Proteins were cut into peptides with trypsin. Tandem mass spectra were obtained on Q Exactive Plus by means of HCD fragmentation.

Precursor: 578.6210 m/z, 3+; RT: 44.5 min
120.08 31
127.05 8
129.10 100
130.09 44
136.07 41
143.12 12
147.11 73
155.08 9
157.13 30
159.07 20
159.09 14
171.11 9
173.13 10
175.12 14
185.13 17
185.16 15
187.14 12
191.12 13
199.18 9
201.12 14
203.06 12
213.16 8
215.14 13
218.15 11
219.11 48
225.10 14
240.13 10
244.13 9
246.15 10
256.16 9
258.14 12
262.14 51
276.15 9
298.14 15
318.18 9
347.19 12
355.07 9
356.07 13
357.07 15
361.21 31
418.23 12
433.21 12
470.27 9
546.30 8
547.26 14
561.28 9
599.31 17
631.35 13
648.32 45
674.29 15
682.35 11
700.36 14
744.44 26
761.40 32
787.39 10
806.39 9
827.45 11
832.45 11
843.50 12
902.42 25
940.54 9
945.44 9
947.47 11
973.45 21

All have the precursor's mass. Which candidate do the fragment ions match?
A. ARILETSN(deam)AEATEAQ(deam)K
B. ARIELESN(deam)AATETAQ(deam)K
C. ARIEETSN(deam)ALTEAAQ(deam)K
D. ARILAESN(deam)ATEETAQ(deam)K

Option C, ARIEETSN(deam)ALTEAAQ(deam)K.

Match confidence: 0.99
Assignments: 129.10 y1-18, 130.09 y1-17, 147.11 y1, 258.14 y2-18, 276.15 y2, 347.19 y3, 418.23 y4, 470.27 b4, 547.26 y5, 599.31 b5, 648.32 y6, 682.35 b6-18, 700.36 b6, 761.40 y7, 787.39 b7, 832.45 y8, 902.42 b8, 947.47 y9, 973.45 b9